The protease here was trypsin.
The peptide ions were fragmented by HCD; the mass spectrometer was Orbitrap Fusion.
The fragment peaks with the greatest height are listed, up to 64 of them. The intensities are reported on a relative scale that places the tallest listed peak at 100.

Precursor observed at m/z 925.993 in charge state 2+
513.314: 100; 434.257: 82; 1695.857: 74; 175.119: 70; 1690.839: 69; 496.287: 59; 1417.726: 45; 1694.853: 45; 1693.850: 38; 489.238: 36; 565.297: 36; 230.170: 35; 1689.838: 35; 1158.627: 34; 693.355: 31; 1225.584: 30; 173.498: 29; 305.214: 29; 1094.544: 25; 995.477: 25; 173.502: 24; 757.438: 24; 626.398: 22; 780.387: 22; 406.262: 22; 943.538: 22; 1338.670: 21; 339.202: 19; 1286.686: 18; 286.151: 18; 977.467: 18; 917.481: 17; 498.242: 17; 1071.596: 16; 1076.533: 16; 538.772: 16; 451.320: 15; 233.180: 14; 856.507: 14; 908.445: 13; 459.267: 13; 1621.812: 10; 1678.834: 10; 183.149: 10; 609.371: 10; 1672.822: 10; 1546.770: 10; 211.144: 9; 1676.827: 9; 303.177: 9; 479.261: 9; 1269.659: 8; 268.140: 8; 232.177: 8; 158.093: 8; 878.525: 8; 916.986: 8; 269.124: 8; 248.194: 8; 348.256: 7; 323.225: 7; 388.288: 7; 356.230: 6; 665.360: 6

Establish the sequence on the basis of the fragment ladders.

The precursor at m/z 925.993 with charge 2+ has a neutral mass of 1849.971 Da.

y ions: C-terminus first, starting mass water plus a proton (19.018):
y1 175.119: +156.101 = R
y2 303.177: +128.058 = Q
y4 513.314: +210.137 = maybe L/I + P; order not shown
y5 626.398: +113.084 = L/I
y6 757.438: +131.040 = M
y7 856.507: +99.069 = V
y8 943.538: +87.031 = S
y9 1071.596: +128.058 = Q
y10 1158.627: +87.031 = S
y11 1286.686: +128.059 = Q
y12 1417.726: +131.040 = M
Taking the last y ion from MH+ leaves 433.25 = E with the terminal +304.21

The b series is read from the N-terminus and starts from a proton (1.007):
b1 434.257: +433.250 = E with the terminal +304.21
b2 565.297: +131.040 = M
b3 693.355: +128.058 = Q
b4 780.387: +87.032 = S
b5 908.445: +128.058 = Q
b6 995.477: +87.032 = S
b7 1094.544: +99.067 = V
b8 1225.584: +131.040 = M
b9 1338.670: +113.086 = L/I

These singly charged ions give only part of the sequence: [TMTpro]-EMQSQSVML[gap 210.137]QR. L stands for leucine or isoleucine, which have the same mass.

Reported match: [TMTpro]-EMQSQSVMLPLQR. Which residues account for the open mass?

210.137 = PL (calculated 210.137)
The whole peptide comes to 1849.971 Da, against 1849.971 measured.

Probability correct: 0.99
Peak annotations: [(158.09, "y1-17"), (175.12, "y1"), (183.15, "int. LP-28"), (211.14, "int. LP"), (286.15, "y2-17"), (303.18, "y2"), (305.21, "tag ion"), (339.20, "int. PLQ"), (406.26, "a1"), (434.26, "b1"), (496.29, "y4-17"), (513.31, "y4"), (565.30, "b2"), (609.37, "y5-17"), (626.40, "y5"), (665.36, "a3"), (693.36, "b3"), (757.44, "y6"), (780.39, "b4"), (856.51, "y7"), (908.45, "b5"), (916.99, "parent-18^2"), (917.48, "parent-17^2"), (943.54, "y8"), (977.47, "b6-18"), (995.48, "b6"), (1071.60, "y9"), (1076.53, "b7-18"), (1094.54, "b7"), (1158.63, "y10"), (1225.58, "b8"), (1269.66, "y11-17"), (1286.69, "y11"), (1338.67, "b9"), (1417.73, "y12")]